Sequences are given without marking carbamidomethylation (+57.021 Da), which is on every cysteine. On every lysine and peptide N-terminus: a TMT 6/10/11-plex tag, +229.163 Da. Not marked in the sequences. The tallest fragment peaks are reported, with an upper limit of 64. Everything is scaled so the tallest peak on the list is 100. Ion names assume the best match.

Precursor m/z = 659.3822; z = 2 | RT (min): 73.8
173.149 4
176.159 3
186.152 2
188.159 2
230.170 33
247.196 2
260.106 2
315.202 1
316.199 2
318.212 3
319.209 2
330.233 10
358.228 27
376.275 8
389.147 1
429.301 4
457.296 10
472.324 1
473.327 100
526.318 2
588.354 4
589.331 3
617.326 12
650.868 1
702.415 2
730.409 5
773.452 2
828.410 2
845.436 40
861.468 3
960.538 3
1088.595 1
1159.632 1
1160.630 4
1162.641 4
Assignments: 473.327 y2 | 845.436 b5 | 230.170 tag ion | 358.228 b1 | 617.326 b3 | 457.296 b2 | 330.233 a1 | 376.275 y1 | 730.409 b4 | 429.301 a2 | 588.354 y3 | 589.331 a3 | 960.538 y6 | 861.468 y5 | 828.410 b5-NH3 | 702.415 a4 | 260.106 internal VC | 650.868 p-NH3^2 | 389.147 internal CID
Proposed sequence: QVCIDPK
Match confidence: 99%
Modifications: only the fixed ones
Molecular formula: C52[13C]8H102N12[15N]2O16S
Calculated monoisotopic mass: 1316.7528 Da
Share of listed intensity explained: 88%
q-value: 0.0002
Protein match: Stromal cell-derived factor 1 (Cxcl12, P40224)
Location: 69-75
Neutral mass: 1316.750 Da
Order not fixed by the main ion series: none

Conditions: The material is from Mus musculus. Primary mouse lung fibroblasts were adapted for two weeks to different temperatures and medium osmolarities to study proteome and phosphoproteome adaptation to changes in water potential. Ten samples (five conditions in duplicate) were TMT-labelled, pooled and fractionated. The sample: material: primary lung fibroblasts; tmt channels: control, hypoosmotic, hyperosmotic, low temperature, high temperature (duplicates) mixed in one run. Enzymatic digestion was performed using trypsin. Setup: Q Exactive, HCD.